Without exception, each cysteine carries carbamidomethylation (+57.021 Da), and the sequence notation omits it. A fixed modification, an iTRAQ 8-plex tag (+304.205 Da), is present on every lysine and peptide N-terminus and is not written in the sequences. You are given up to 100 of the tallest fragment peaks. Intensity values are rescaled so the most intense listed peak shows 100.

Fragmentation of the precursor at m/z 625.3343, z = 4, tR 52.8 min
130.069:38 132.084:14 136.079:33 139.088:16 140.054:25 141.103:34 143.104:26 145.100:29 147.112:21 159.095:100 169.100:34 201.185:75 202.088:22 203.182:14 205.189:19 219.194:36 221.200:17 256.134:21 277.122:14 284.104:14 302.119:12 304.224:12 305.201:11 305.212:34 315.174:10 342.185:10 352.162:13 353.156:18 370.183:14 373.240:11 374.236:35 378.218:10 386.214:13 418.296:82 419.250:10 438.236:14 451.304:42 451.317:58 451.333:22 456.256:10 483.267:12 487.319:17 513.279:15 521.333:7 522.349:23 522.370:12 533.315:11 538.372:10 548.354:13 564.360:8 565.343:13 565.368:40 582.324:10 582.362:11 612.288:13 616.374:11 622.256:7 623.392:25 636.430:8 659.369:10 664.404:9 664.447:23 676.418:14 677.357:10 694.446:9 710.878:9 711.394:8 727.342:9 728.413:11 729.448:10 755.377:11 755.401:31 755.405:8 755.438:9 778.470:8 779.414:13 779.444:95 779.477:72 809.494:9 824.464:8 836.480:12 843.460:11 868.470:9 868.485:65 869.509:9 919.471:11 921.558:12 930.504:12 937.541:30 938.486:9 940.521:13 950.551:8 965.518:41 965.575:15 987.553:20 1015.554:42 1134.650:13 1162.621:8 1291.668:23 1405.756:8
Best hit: LFVDWIPASNLEDATAK (0.99)
Matched intensity: 21%
Bond coverage: 8 of 16
Precursor neutral mass: 2497.308 Da
Marked peaks:
- 159.095: immonium W
- 418.296: b1
- 451.317: y1
- 565.368: b2
- 305.212: tag ion
- 623.392: y3
- 522.349: y2
- 664.447: b3
- 676.418: y4-H2O
- 694.446: y4
- 710.878: y11++
- 636.430: a3

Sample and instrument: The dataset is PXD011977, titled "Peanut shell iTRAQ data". Sample: Arachis hypogaea. Sample conditions: run type: fraction series; material: shell; extract: high-pH reversed-phase peptide fraction; itraq channels: mixed treatment conditions. Proteins were digested with trypsin. Instrument of acquisition: TripleTOF 5600.